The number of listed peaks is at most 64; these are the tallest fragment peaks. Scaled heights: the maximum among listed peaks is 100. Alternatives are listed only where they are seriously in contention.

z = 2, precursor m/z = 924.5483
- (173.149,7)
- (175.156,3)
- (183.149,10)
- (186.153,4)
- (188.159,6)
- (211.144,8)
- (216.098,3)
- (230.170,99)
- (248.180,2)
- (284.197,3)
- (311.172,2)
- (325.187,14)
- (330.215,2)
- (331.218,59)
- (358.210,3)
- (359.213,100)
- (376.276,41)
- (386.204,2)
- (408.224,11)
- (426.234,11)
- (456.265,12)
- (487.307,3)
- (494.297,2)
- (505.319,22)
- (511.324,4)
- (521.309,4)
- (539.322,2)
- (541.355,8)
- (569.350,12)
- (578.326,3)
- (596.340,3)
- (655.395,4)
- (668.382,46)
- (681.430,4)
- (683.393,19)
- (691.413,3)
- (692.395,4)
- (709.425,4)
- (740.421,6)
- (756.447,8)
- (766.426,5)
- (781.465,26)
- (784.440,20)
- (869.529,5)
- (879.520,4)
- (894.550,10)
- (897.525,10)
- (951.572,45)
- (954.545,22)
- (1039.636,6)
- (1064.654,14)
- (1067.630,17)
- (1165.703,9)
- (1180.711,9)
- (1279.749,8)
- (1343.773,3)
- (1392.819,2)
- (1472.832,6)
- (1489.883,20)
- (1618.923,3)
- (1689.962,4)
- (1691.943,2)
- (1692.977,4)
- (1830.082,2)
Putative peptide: (tmt)-EPLNTIGLIYEK(tmt)
How sure: 99%
Modified residues: a TMT 6/10/11-plex tag on the N-terminus and a TMT 6/10/11-plex tag on K12
Error: +0.6 ppm
Backbone bonds with an ion: 11 of 11
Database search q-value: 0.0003
From protein: Serine/threonine-protein kinase TBK1 (TBK1, Q9UHD2)
Residues: 385-396
Organism: Homo sapiens
Order not fixed by the main ion series: none
Assignments:
ion	m/z
internal PL-CO	183.15
internal PL	211.14
internal NT	216.10
whole tag	230.17
internal IGL	284.20
internal PLN	325.19
a1	331.22
b1	359.21
y1	376.28
internal NTIG	386.20
internal PLNT	426.23
b2	456.27
y2-H2O	487.31
y2	505.32
internal PLNTI	539.32
a3	541.36
b3	569.35
internal PLNTIG	596.34
a4	655.40
y3	668.38
b4	683.39
a5	756.45
b5-H2O	766.43
y4	781.47
b5	784.44
a6	869.53
b6-H2O	879.52
y5	894.55
b6	897.53
y6	951.57
b7	954.55
a8	1039.64
y7	1064.65
b8	1067.63
y8	1165.70
b9	1180.71
y9	1279.75
b10	1343.77
y10	1392.82
b11	1472.83
y11	1489.88

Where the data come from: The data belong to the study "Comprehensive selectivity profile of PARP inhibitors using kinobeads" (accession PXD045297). The sample originates from Homo sapiens. Lysate mix (HEK293, K-562, placenta, HepG2) incubated with kinobeads and inhibitor dose series (30 uM start, 5-fold dilution); TMT labelled, no offline fractionation, Orbitrap LC-MS/MS. The digestion used trypsin.